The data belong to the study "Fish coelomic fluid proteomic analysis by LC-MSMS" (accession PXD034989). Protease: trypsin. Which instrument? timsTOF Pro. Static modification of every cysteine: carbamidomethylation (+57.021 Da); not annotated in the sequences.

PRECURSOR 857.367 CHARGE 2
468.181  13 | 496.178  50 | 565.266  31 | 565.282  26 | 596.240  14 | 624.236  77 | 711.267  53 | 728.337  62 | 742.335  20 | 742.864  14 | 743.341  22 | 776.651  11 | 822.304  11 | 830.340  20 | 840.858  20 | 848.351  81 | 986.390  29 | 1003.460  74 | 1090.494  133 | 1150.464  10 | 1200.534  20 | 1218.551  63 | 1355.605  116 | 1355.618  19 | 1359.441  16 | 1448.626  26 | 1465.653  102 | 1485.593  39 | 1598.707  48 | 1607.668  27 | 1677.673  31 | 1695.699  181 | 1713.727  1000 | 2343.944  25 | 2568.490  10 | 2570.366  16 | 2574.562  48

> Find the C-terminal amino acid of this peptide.
That is arginine (R).

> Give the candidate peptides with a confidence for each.
DDQHQSFQYGFGER (confidence 0.99)

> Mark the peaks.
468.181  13 a4 | 496.178  50 b4 | 565.266  31 y5 | 565.282  26 unknown | 596.240  14 a5 | 624.236  77 b5 | 711.267  53 b6 | 728.337  62 y6 | 742.335  20 y12++ | 742.864  14 unknown | 743.341  22 unknown | 776.651  11 unknown | 822.304  11 unknown | 830.340  20 unknown | 840.858  20 unknown | 848.351  81 p-H2O++ | 986.390  29 b8 | 1003.460  74 y8 | 1090.494  133 y9 | 1150.464  10 unknown | 1200.534  20 y10-H2O | 1218.551  63 y10 | 1355.605  116 unknown | 1355.618  19 y11 | 1359.441  16 unknown | 1448.626  26 unknown | 1465.653  102 y12-H2O | 1485.593  39 unknown | 1598.707  48 y13 | 1607.668  27 unknown | 1677.673  31 unknown | 1695.699  181 unknown | 1713.727  1000 p | 2343.944  25 unknown | 2568.490  10 unknown | 2570.366  16 unknown | 2574.562  48 unknown

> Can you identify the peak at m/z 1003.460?
What appears at m/z 1003.460 is y8, namely the last 8 residues (FQYGFGER), charge 1+.

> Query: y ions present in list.
y5, y6, y8, y9, y10, y11, y12 and y13.